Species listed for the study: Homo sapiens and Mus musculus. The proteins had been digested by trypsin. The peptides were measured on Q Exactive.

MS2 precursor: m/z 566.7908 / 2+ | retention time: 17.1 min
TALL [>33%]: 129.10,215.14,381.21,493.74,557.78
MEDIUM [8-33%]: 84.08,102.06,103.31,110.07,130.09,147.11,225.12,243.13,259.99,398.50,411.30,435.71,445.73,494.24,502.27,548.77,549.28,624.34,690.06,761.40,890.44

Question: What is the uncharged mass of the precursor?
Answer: That works out to 1131.567 Da: (m/z − 1.00728) × 2.

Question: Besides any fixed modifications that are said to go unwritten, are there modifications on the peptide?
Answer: No modification to report.

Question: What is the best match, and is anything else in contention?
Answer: ELEHSRYAK 99%

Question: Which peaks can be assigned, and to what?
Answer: 84.08 -> Imm-K-NH3, 102.06 -> a1+, 110.07 -> Imm-H, 129.10 -> y1-H2O+, 130.09 -> y1-NH3+, 147.11 -> y1+, 215.14 -> a2+, 225.12 -> b2-H2O+, 243.13 -> b2+, 381.21 -> y3+, 445.73 -> y7++, 493.74 -> b8++, 502.27 -> y8++, 557.78 -> parent-H2O++, 624.34 -> y5+, 761.40 -> y6+, 890.44 -> y7+

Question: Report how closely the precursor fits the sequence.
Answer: m/z (calc) = 566.7909; error = -0.2 ppm.

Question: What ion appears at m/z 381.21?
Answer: It is y3+ at m/z 381.21: the last 3 residues (YAK), charge 1+.